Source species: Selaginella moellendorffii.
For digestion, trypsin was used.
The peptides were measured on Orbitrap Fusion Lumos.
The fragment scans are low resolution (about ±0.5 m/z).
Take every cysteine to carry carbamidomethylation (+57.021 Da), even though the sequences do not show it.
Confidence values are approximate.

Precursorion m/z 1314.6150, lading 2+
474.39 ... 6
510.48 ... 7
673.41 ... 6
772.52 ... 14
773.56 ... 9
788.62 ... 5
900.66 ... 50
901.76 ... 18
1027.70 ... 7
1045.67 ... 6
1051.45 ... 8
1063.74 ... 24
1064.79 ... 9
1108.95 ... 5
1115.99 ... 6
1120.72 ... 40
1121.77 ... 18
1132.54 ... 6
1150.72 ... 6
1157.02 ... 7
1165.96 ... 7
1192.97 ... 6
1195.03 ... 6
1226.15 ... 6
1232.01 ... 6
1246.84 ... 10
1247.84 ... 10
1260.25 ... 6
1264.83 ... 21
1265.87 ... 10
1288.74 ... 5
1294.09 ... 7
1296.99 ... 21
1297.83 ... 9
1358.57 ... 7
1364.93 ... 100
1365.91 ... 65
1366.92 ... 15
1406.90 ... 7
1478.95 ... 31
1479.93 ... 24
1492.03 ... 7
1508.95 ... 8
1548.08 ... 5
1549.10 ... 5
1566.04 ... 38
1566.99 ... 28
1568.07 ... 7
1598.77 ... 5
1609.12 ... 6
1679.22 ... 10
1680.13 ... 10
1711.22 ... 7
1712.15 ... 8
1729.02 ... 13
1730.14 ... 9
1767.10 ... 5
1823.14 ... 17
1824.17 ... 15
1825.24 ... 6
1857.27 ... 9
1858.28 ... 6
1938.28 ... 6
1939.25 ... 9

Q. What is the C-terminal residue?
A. That is arginine (R).

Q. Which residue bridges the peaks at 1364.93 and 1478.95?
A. Observed 114.02, residue mass 114.04, matched to asparagine (N).

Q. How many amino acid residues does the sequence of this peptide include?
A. Number of residues: 25.

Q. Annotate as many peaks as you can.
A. 474.39: y(4) | 772.52: y(7) +GQI | 900.66: y(9) +GA | 1120.72: y(11) +GY | 1364.93: y(13) +PF | 1478.95: y(14) +N | 1566.04: y(15) +S | 1679.22: y(16) +L | 1823.14: y(18) +GS | 1051.45: y(20)^2 +YD | 1108.95: y(21)^2 +D | 1150.72: b(11) | 1264.83: b(12) +N | 1508.95: b(14) +PF | 1729.02: b(16) +GY | 510.48: b(5)-18 | 673.41: b(6)-18 | 788.62: b(7)-18 | 1045.67: b(10)-18 | 1246.84: b(12)-18 | 1247.84: b(12)-17 | 1492.03: b(14)-17 | 1063.74: b(10) or y(10) | 901.76: y(9) iso1 | 1121.77: y(11) iso1 | 1265.87: b(12) iso1 | 1365.91: y(13) iso1 | 1479.93: y(14) iso1 | 1566.99: y(15) iso1 | 1680.13: y(16) iso1 | 1730.14: b(16) iso1 | 1824.17: y(18) iso1

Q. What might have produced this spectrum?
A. EGILDYDGSLSNPFGYGAGQIDPSR
Confidence in the match: very high

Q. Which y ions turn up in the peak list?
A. y4, y7, y9, y11, y13, y14, y15, y16, y18, y20 and y21.

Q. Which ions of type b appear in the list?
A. b11, b12, b14 and b16.